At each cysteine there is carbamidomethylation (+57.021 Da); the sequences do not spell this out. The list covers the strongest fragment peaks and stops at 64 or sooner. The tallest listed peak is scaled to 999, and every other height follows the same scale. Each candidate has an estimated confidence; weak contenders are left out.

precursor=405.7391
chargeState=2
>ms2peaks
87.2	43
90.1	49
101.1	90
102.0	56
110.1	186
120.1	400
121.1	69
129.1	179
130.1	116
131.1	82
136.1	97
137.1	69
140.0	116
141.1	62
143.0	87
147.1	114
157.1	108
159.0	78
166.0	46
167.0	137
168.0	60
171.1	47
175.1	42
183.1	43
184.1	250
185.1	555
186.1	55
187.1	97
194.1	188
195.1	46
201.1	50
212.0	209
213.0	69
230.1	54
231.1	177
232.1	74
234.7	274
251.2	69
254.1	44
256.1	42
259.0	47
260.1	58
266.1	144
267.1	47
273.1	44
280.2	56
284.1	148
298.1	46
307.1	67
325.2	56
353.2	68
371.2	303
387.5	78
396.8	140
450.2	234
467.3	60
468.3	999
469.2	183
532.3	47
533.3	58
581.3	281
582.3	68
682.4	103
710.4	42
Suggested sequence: QTLPSVR(+10.01) 99%
Modifications: a heavy SILAC label on R7
Formula: C28[13C]6H61N7[15N]4O11
Calculated mass: 809.4635 Da
Precursor error: +0.2 ppm
Explained intensity: 51%
Cleavages seen: 6 of 6
Protein's organism: Homo sapiens
Peak annotations:
y(4)	468.3
y(1)	185.1
y(3)	371.2
y(5)	581.3
y(4)++	234.7
y(4)-H2O	450.2
b(2)-H2O	212.0
y(4) M+1	469.2
y(2)	284.1
y(2)-H2O	266.1
parent-H2O++	396.8
y(1)-H2O	167.0
y(6)	682.4
a(1)	101.1
y(5) M+1	582.3
y(3)-H2O	353.2
b(3)-H2O	325.2
b(2)	230.1

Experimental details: Species sampled: Homo sapiens. Instrument: Orbitrap Fusion. Fragment m/z values are accurate only to about 0.5.